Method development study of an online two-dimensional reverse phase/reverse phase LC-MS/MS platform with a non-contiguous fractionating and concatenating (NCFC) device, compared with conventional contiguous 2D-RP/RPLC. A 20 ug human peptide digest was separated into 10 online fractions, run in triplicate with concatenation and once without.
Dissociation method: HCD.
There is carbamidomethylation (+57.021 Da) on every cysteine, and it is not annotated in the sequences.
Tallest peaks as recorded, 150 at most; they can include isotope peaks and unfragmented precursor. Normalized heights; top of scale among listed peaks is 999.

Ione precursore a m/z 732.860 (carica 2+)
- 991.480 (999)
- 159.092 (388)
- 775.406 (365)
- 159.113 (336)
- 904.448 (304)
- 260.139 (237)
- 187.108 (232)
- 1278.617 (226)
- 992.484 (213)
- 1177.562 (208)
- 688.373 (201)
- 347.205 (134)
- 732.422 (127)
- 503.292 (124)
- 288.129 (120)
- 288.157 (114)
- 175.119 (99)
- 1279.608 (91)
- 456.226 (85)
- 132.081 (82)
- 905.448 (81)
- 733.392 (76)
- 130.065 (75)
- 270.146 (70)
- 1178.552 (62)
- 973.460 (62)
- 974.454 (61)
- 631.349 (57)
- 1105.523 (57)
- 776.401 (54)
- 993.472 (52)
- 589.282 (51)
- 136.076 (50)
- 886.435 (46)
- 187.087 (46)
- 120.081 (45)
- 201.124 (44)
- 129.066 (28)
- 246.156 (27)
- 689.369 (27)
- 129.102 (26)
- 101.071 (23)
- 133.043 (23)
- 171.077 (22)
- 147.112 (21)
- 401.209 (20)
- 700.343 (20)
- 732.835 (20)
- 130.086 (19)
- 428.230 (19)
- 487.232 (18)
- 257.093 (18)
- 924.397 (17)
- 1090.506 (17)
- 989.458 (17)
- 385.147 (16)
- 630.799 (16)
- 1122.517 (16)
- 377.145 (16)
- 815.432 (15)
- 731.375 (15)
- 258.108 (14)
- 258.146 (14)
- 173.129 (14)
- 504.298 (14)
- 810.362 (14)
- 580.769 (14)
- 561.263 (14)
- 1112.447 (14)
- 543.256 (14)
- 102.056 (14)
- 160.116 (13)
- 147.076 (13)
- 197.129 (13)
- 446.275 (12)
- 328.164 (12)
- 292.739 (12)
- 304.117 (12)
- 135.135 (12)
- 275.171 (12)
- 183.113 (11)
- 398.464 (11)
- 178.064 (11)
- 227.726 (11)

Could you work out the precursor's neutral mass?
The m/z less the proton mass (1.00728), all multiplied by 2, is 1463.705 Da.

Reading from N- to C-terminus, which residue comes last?
Arginine, R.

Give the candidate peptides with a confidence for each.
1. SVTWSESGQGVTAR	99%

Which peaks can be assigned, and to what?
991.480 y10; 159.092 imm(W); 775.406 y8; 159.113 a2; 904.448 y9; 187.108 b2; 1278.617 y12; 992.484 y10 13C; 1177.562 y11; 688.373 y7; 347.205 y3; 503.292 y5; 288.157 b3; 175.119 y1; 456.226 b4-H2O; 905.448 y9 13C; 270.146 b3-H2O; 973.460 y10-H2O; 631.349 y6; 589.282 y11^2+; 886.435 y9-H2O; 201.124 int VT; 246.156 y2; 101.071 imm(Q); 487.232 y10-H2O^2+; 630.799 y12-H2O^2+; 258.146 int GVT; 173.129 int VT-CO; 504.298 y5 13C; 580.769 y11-NH3^2+; 561.263 b5; 543.256 b5-H2O; 102.056 imm(E); 160.116 a2 13C; 446.275 y4; 304.117 int SES; 183.113 int VT-H2O

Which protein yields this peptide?
Immunoglobulin heavy constant alpha 1 (IGHA1, P01876), residues 38 to 51.

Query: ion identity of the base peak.
m/z: 991.480 | Ion: y10 | Description: the last 10 residues (SESGQGVTAR), charge 1+

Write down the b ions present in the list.
b2, b3 and b5.

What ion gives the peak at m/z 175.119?
The ion observed at m/z 175.119 is y1. It represents the last residue (R), charge 1+.